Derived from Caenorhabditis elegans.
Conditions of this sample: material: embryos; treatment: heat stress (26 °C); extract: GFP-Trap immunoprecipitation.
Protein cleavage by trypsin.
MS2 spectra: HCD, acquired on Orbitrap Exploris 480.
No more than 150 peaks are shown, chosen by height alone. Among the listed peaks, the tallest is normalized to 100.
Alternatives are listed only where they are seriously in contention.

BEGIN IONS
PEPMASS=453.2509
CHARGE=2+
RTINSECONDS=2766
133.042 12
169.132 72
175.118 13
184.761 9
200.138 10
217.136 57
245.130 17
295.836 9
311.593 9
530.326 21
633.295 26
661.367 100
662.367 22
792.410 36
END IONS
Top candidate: LMMELLR
Match confidence: 0.98
Next best: none
Modified residues: none
Chemical formula: C39H72N10O10S2
Calculated monoisotopic mass: 904.4874 Da
Precursor mass error: -0.2 ppm
Organism: Caenorhabditis elegans
Explained peaks: 175.118 y1, 217.136 a2, 245.130 b2, 530.326 y4, 661.367 y5, 662.367 y5 iso1, 792.410 y6